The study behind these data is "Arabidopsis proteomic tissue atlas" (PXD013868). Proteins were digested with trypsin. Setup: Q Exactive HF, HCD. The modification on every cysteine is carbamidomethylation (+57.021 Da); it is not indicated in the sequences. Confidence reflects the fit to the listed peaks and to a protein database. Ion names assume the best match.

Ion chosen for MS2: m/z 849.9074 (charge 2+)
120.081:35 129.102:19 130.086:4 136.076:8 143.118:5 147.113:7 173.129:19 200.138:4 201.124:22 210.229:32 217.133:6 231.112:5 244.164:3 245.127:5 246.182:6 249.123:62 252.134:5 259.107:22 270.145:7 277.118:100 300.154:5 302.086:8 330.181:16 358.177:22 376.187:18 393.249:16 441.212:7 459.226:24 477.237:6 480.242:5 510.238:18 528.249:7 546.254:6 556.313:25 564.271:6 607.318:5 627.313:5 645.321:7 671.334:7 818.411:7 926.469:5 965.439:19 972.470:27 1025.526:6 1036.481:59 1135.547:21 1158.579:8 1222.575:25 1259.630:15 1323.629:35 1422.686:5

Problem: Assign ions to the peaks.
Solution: 147.113: y1 | 246.182: y2 | 393.249: y3 | 556.313: y4 | 671.334: y5 | 818.411: y6 | 965.439: y7 | 1036.481: y8 | 1135.547: y9 | 1222.575: y10 | 1323.629: y11 | 1422.686: y12 | 277.118: b2 | 376.187: b3 | 477.237: b4 | 564.271: b5 | 129.102: y1-H2O | 130.086: y1-NH3 | 510.238: y8-NH3^2+ | 1158.579: y10-CH4SO | 1259.630: y11-CH4SO | 259.107: b2-H2O | 358.177: b3-H2O | 459.226: b4-H2O | 546.254: b5-H2O | 645.321: b6-H2O | 249.123: a2 | 173.129: internal-VT-CO | 201.124: internal-VT | 120.081: imm(F) | 136.076: imm(Y)

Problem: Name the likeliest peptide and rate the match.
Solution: EFVTSVAM(+15.99)FDYFVK, probability 99%

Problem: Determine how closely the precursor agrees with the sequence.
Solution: Calculation gives m/z 849.9078, hence an error of -0.5 ppm.

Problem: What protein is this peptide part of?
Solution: Protein EMBRYO DEFECTIVE 514 (EMB514, Q8L557), residues 73 to 86 (not unique: other genes encoding it, 1).

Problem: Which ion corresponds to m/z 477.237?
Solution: m/z: 477.237 | Ion: b4 | Description: the first 4 residues (EFVT), charge 1+

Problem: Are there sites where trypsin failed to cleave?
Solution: None.